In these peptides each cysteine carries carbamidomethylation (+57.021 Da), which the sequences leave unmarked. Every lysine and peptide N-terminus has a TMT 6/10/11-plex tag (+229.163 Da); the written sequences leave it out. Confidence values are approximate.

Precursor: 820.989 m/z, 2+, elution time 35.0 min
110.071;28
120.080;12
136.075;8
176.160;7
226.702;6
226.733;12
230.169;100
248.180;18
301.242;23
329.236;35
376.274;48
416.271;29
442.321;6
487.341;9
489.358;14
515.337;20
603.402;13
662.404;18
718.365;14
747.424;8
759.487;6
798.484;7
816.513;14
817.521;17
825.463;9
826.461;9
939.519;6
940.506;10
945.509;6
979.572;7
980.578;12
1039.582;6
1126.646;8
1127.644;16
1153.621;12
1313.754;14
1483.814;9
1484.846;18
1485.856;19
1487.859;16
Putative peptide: VSVFYGGVNIK (secure)
PTMs: only the fixed ones | Matched intensity: 60% | Cleavages seen: 10 of 10 | Residues whose order the peaks leave open: none
Peak annotations: 120.080 [immonium F]; 136.075 [immonium Y]; 230.169 [whole tag]; 301.242 [a1]; 329.236 [b1]; 376.274 [y1]; 416.271 [b2]; 487.341 [a3]; 489.358 [y2]; 515.337 [b3]; 603.402 [y3]; 662.404 [b4]; 759.487 [y5]; 816.513 [y6]; 825.463 [b5]; 826.461 [b5 iso1]; 939.519 [b7]; 979.572 [y7]; 1126.646 [y8]

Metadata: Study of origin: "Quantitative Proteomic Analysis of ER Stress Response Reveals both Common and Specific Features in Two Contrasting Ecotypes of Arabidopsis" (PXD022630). The sample under study is from Arabidopsis thaliana. Experimental condition: material: whole seedlings. The enzyme used for digestion was trypsin. Recorded with HCD fragmentation (instrument: Q Exactive).